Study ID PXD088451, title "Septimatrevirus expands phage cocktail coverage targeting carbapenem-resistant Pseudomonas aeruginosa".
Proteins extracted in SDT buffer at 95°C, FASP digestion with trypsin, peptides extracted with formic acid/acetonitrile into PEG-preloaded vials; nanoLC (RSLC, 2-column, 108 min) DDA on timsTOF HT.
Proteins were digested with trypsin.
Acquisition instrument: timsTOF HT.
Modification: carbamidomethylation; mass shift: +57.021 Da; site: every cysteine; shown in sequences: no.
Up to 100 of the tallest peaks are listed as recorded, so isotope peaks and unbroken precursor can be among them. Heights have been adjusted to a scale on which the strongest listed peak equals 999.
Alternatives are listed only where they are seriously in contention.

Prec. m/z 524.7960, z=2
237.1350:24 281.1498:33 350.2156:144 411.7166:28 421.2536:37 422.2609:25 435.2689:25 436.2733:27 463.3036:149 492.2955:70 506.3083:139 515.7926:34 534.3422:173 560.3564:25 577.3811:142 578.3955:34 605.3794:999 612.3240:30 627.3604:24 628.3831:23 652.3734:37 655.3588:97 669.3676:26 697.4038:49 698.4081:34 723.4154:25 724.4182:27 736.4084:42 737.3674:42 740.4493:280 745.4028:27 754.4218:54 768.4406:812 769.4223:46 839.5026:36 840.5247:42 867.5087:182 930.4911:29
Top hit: VHLLAAYVY
Confidence: secure
Other possibilities: none found
Elemental formula: C52H77N11O12; Calculated mass: 1047.5753 Da; Error: +2.0 ppm; Explained intensity: 74%; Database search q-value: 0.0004; Precursor neutral mass: 1047.577 Da
Assigned peaks:
m/z 605.3794: b_6
m/z 768.4406: b_7
m/z 740.4493: a_7
m/z 867.5087: b_8
m/z 534.3422: b_5
m/z 463.3036: b_4
m/z 350.2156: b_3
m/z 577.3811: a_6
m/z 515.7926: parent-H2O²⁺
m/z 281.1498: y_2
m/z 435.2689: internal-HLLA
m/z 237.1350: b_2